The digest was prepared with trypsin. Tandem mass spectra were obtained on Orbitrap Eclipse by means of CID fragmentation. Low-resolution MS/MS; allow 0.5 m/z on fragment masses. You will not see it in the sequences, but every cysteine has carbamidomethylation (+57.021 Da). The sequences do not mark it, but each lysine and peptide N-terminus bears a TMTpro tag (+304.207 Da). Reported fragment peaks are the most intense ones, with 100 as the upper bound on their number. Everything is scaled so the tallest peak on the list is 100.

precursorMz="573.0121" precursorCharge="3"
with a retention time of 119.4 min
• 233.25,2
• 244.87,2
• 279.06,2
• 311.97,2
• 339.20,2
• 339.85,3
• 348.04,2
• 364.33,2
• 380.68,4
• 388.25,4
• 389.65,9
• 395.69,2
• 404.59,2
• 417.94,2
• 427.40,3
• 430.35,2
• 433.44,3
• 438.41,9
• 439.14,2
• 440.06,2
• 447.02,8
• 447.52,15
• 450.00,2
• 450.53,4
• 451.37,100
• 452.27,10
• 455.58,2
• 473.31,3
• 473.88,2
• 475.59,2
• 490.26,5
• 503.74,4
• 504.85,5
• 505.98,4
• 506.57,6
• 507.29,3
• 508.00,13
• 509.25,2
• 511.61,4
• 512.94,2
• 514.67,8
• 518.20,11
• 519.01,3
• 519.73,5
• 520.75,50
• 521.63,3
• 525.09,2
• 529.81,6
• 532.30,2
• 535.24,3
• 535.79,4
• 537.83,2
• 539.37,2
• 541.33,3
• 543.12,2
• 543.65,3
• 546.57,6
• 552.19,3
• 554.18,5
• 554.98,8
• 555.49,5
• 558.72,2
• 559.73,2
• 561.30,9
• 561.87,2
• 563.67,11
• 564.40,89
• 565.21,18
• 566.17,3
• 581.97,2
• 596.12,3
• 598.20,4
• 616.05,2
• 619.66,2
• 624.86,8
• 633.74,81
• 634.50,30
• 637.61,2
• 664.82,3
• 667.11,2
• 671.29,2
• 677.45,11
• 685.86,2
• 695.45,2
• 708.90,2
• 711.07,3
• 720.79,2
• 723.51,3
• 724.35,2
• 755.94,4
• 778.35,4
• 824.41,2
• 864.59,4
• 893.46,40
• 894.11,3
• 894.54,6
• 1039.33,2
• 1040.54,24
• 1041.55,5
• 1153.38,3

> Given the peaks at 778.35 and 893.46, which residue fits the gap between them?
The gap comes to 115.11. The residue that fits is aspartate (D), residue mass 115.03.

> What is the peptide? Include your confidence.
1. MQLTDFILK, 99%

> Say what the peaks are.
- 451.37: y(1)
- 564.40: y(2)
- 677.45: y(3)
- 778.35: b(4)
- 389.65: b(4)^2
- 893.46: b(5)
- 447.52: b(5)^2
- 633.74: b(8)^2
- 438.41: b(5)-18^2
- 520.75: b(6)^2 or y(6)^2
- 1040.54: b(6) or y(6)
- 452.27: y(1) isotope
- 565.21: y(2) isotope

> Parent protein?
Large ribosomal subunit protein eL14 (Rpl14, Q9CR57), residues 55 to 63; number of other genes with the same peptide: 1.

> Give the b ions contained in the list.
b4, b5 and b8.